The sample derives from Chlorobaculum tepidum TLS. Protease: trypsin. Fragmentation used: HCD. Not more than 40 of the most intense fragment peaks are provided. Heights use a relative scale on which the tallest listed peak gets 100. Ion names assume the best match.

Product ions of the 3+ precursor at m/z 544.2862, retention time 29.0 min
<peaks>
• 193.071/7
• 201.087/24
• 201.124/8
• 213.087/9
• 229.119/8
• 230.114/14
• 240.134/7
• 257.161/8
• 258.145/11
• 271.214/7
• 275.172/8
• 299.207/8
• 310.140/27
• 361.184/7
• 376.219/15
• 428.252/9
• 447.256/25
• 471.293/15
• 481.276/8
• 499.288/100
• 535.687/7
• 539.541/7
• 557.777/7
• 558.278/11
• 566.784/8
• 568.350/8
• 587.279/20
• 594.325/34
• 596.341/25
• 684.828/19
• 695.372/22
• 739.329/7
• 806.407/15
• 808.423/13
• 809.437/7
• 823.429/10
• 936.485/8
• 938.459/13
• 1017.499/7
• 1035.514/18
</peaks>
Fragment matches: y2 +QK at 275.172; y3 +T at 376.219; y4 +A at 447.256; y5 +F at 594.325; y6 +T at 695.372; y7 +Q at 823.429; y8 +D at 938.459; y9 +P at 1035.514; y10^2 +P at 566.784; b3 +KVA at 299.207; b4 +E at 428.252; b5 +A at 499.288; b6 +P at 596.341; b8 +PD at 808.423; b9 +Q at 936.485; y2-18 at 257.161; y2-17 at 258.145; y7-17 at 806.407; y9-18 at 1017.499; y10-18^2 at 557.777; y10-17^2 at 558.278; b5-18 at 481.276; a3 at 271.214; a5 at 471.293; a6 at 568.350; AE internal at 201.087; PD internal at 213.087; QT internal at 230.114; PPD internal at 310.140
Match: KVAEAPPDQTFATQK [high, 99%]
PTMs: none; Molecular formula: C72H115N19O24; Intensity explained: 82%; Protein match: TonB family protein (CT1583, Q8KC43); Observed mass: 1629.837 Da